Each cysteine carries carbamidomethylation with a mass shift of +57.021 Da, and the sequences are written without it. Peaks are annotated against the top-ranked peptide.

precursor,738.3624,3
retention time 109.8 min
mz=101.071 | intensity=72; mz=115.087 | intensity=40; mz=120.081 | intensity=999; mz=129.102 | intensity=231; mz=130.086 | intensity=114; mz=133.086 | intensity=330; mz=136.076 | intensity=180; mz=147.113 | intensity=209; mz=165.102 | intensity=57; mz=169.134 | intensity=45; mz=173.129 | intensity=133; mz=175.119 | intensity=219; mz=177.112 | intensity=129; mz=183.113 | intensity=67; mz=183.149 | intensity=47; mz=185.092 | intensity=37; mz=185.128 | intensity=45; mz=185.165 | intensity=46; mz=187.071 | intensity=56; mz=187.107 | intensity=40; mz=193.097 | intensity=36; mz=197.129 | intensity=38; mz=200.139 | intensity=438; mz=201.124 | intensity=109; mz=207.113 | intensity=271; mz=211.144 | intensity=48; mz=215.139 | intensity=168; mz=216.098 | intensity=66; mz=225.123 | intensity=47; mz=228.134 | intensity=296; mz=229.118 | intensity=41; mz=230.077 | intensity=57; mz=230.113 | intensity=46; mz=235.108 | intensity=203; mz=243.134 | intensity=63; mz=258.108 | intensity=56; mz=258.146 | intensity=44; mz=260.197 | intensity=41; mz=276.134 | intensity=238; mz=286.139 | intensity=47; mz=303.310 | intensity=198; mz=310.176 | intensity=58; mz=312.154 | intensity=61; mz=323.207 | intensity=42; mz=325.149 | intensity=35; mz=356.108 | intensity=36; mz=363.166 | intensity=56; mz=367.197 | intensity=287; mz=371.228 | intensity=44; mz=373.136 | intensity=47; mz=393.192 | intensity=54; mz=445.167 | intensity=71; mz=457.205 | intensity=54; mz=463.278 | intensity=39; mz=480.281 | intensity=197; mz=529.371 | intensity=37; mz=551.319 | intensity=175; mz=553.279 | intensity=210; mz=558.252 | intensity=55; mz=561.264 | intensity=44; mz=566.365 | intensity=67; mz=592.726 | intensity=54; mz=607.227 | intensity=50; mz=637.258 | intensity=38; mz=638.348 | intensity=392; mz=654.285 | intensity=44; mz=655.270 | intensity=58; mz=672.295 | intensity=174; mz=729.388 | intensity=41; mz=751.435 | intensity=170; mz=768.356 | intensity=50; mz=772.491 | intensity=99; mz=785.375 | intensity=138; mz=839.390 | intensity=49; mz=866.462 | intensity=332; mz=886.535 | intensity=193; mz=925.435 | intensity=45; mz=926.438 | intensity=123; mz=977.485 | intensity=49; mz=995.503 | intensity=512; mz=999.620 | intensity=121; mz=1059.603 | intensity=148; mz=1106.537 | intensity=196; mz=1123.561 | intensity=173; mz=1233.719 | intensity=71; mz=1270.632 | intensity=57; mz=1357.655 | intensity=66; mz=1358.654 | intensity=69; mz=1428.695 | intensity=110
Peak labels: [(147.113, "y1 +K"), (310.176, "y2 +Y"), (367.197, "y3 +G"), (480.281, "y4 +L"), (551.319, "y5 +A"), (638.348, "y6 +S"), (751.435, "y7 +L"), (866.462, "y8 +D"), (995.503, "y9 +E"), (1123.561, "y10 +Q"), (1270.632, "y11 +F"), (1357.655, "y12 +S"), (1428.695, "y13 +A"), (228.134, "b2 +NL"), (457.205, "b4 +ND"), (672.295, "b6 +SQ"), (785.375, "b7 +I"), (129.102, "y1-H2O"), (130.086, "y1-NH3"), (977.485, "y9-H2O"), (1106.537, "y10-NH3"), (553.279, "y10-H2O++"), (325.149, "b3-NH3"), (654.285, "b6-H2O"), (655.270, "b6-NH3"), (768.356, "b7-NH3"), (839.390, "b8-NH3"), (925.435, "b9-H2O"), (200.139, "a2"), (173.129, "internal LS-CO"), (183.113, "internal LS-H2O"), (185.128, "internal IA"), (201.124, "internal LS"), (207.113, "internal SF-CO"), (216.098, "internal SQ"), (229.118, "internal DL"), (230.077, "internal ND"), (230.113, "internal QE-CO"), (235.108, "internal SF"), (258.108, "internal QE"), (276.134, "internal FQ"), (363.166, "internal SFQ"), (373.136, "internal QED"), (445.167, "internal NDSQ"), (101.071, "imm. Q"), (120.081, "imm. F"), (136.076, "imm. Y"), (1358.654, "y12 M+1")]
Sequence: NLNDSQIASFQEDLSALGYK 0.99
Molecular formula: C96H149N25O35
Calculated mass: 2212.0648 Da
Precursor mass error: +0.3 ppm
Explained intensity: 71%
Cleavages seen: 16 of 19
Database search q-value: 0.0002
Residues the ladder does not order: N1-L2, N3-D4, S5-Q6

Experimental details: For digestion, trypsin was used. The measurements were made on Q Exactive HF.